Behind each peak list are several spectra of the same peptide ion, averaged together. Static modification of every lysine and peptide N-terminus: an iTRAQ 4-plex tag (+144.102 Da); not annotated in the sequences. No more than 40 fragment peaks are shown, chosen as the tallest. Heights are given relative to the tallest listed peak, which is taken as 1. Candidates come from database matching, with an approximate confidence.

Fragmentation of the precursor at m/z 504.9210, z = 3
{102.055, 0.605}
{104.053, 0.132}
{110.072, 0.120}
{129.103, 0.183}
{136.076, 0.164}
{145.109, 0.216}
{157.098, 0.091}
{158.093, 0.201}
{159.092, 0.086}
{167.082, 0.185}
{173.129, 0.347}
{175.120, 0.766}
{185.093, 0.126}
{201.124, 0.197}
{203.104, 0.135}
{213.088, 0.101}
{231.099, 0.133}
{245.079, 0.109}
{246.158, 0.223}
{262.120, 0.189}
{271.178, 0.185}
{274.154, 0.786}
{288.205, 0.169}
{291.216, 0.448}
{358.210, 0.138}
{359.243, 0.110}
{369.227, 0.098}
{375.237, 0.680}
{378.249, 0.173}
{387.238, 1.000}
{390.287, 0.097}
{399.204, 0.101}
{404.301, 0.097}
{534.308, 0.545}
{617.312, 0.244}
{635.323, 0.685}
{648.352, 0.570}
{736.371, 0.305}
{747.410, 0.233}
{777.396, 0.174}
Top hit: ELFNETEMSLR (prob. 0.99)
Modifications: only the fixed ones
Molecular formula: C62[13C]3H105N16[15N]O22S
Calculated monoisotopic mass: 1511.7412 Da
Cleavages seen: 9 of 10
Protein: Aminopeptidase P (APP, A0A144A2H0)
Order not shown by the fragments: E7-M8
Ion assignments: 102.06: imm. E | 104.05: imm. M | 145.11: tag ion | 158.09: y1-NH3 | 173.13: SL-CO internal | 175.12: y1 | 201.12: SL internal | 203.10: ET-CO internal | 213.09: ET-H2O internal | 231.10: ET internal | 246.16: a1 | 262.12: FN internal | 271.18: y2-NH3 | 274.15: b1 | 288.21: y2 | 358.21: y3-NH3 | 359.24: a2 | 369.23: b2-H2O | 375.24: y3 | 387.24: b2 | 534.31: b3 | 617.31: y5-H2O | 635.32: y5 | 648.35: b4 | 736.37: y6 | 777.40: b5

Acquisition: Organism: Plasmodium falciparum. For these spectra the fragmentation method was HCD.